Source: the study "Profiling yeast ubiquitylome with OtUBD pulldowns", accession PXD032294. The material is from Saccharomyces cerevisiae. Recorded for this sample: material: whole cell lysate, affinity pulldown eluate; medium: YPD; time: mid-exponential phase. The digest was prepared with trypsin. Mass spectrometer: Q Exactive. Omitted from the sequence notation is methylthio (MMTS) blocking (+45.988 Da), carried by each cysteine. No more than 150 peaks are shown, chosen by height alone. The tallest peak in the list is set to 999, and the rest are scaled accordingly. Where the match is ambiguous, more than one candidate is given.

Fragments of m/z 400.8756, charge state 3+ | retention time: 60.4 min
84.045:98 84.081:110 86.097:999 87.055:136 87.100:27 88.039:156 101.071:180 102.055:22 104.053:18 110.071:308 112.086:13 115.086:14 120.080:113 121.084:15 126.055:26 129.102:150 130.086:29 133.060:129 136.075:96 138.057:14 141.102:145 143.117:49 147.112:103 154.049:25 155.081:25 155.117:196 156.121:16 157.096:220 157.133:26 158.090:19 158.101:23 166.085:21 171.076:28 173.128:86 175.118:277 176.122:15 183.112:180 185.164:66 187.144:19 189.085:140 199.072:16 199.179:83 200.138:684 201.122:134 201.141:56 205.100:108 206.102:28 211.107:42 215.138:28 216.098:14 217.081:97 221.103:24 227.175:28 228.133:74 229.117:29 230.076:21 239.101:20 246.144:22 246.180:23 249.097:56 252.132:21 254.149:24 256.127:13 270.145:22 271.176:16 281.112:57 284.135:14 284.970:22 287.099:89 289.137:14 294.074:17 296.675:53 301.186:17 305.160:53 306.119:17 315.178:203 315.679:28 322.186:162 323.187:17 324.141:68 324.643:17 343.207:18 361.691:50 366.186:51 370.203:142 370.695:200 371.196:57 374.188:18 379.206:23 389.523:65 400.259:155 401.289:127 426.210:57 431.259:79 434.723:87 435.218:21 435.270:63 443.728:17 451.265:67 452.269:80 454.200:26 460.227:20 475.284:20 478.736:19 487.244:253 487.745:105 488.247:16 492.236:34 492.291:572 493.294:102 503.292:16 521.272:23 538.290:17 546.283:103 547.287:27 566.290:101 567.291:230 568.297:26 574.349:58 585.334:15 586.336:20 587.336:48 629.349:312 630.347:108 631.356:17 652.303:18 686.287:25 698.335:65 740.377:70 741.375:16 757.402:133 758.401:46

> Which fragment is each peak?
175.118 = y1 +R, 322.186 = y2 +F, 435.270 = y3 +I, 492.291 = y4 +G, 629.349 = y5 +H, 315.178 = y5++, 757.402 = y6 +Q, 379.206 = y6++, 443.728 = y7++ +E, 487.244 = y8++ +S, 228.133 = b2 +NI, 158.090 = y1-NH3, 305.160 = y2-NH3, 740.377 = y6-NH3, 370.695 = y6-NH3++, 434.723 = y7-H2O++, 435.218 = y7-NH3++, 478.736 = y8-NH3++, 211.107 = b2-NH3, 87.055 = a1, 200.138 = a2, 173.128 = int IS-CO, 183.112 = int IS-H2O, 189.085 = int SE-CO, 199.072 = int SE-H2O, 201.122 = int IS, 217.081 = int SE, 84.045 = imm(E-H2O), 86.097 = imm(L/I), 101.071 = imm(Q), 102.055 = imm(E), 110.071 = imm(H), 112.086 = imm(R-NH3), 120.080 = imm(F), 87.100 = imm(L/I) isotope, 121.084 = imm(F) isotope, 176.122 = y1 isotope, 201.141 = a2 isotope, 315.679 = y5++ isotope, 323.187 = y2 isotope, 371.196 = y6-NH3++ isotope, 487.745 = y8++ isotope, 488.247 = y8++ 2nd isotope, 493.294 = y4 isotope, 630.347 = y5 isotope, 631.356 = y5 2nd isotope, 741.375 = y6-NH3 isotope, 758.401 = y6 isotope

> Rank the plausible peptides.
NISEQHGIFR, secure, 99%

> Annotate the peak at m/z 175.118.
m/z 175.118 corresponds to y1, i.e. the last residue (R), charge 1+.

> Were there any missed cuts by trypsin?
Missed cleavages: none.

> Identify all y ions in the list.
y1, y2, y3, y4, y5, y6, y7 and y8.

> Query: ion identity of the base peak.
m/z 86.097, ion imm(L/I), the immonium ion of leucine or isoleucine.